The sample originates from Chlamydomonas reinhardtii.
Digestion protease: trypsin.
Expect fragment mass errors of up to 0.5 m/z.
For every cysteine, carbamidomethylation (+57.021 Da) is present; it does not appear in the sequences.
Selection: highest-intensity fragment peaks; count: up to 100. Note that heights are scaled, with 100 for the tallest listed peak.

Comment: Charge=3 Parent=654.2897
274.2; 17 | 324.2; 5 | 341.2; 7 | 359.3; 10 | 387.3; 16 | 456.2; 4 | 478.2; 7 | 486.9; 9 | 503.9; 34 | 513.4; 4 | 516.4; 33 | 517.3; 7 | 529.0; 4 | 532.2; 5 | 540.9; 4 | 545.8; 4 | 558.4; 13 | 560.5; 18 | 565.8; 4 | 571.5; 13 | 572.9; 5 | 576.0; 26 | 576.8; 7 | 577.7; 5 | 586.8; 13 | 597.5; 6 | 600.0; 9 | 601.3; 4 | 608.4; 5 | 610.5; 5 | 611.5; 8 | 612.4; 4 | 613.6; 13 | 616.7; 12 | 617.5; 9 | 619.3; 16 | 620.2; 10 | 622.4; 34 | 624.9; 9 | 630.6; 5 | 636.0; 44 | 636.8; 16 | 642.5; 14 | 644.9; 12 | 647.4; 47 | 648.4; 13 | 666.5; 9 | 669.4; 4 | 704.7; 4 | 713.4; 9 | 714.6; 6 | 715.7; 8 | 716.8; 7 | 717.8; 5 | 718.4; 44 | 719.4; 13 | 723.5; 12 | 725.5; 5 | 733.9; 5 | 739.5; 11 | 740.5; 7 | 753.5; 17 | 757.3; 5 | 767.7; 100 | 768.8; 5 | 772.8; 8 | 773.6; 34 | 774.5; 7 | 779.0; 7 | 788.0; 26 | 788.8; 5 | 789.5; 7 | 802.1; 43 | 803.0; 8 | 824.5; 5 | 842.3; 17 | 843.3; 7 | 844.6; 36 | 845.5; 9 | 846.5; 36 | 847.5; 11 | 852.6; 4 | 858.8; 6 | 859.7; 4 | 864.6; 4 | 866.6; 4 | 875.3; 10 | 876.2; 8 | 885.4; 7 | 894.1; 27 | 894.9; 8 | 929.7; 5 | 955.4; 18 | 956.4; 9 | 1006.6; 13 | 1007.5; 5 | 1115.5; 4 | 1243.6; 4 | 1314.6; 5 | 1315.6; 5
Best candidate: EDNPPCELCGAAMELVR
Probability: 99%
PTMs: only the fixed ones | Error: -0.8 ppm | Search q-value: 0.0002 | Organism: Chlamydomonas reinhardtii
Explained peaks:
274.2	y2
324.2	y5^2
341.2	b3-H2O
359.3	b3
387.3	y3
456.2	b4
478.2	b8^2
503.9	y9^2
516.4	y4
517.3	y4 isotope
558.4	b9^2
560.5	y10^2
586.8	b10^2
622.4	b11^2
624.9	y11^2
647.4	y5
648.4	y5 isotope
713.4	b6
718.4	y6
719.4	y6 isotope
723.5	b13^2
753.5	y13^2
788.0	b14^2
789.5	y7
802.1	y14^2
842.3	b7
843.3	b7 isotope
844.6	b15^2
846.5	y8
847.5	y8 isotope
894.1	b16^2
955.4	b8
956.4	b8 isotope
1006.6	y9
1007.5	y9 isotope
1115.5	b9
1243.6	b11
1314.6	b12
1315.6	b12 isotope